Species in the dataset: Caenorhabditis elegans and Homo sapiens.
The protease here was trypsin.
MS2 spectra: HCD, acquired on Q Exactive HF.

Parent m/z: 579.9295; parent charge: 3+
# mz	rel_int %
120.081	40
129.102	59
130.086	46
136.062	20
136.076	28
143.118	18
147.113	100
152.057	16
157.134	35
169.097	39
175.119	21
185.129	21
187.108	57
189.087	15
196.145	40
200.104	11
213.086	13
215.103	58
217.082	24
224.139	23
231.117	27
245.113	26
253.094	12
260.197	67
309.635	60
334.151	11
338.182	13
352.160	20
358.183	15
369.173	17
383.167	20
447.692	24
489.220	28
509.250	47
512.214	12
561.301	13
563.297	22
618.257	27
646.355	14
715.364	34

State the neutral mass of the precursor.
1736.767 Da, calculated as (m/z − 1.00728) × 3.

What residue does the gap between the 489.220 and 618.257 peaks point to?
The two peaks differ by 129.037; this matches glutamate (E), residue mass 129.043.

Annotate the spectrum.
147.113 y1
260.197 y2
715.364 y6
358.183 y6^2
253.094 b2
352.160 b3
489.220 b4
245.113 b4^2
618.257 b5
309.635 b5^2
383.167 b6^2
447.692 b7^2
512.214 b8^2
129.102 y1-18
130.086 y1-17
334.151 b3-18
187.108 DV-28 internal
213.086 PD internal
215.103 DV internal
120.081 immonium F

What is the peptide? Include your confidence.
* HDVHEFEEPDENLK (confidence 0.99)

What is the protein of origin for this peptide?
Solute carrier organic anion transporter family member (CELE_Y70G10A.3, Q9XWC5, Caenorhabditis elegans), residues 4 to 17.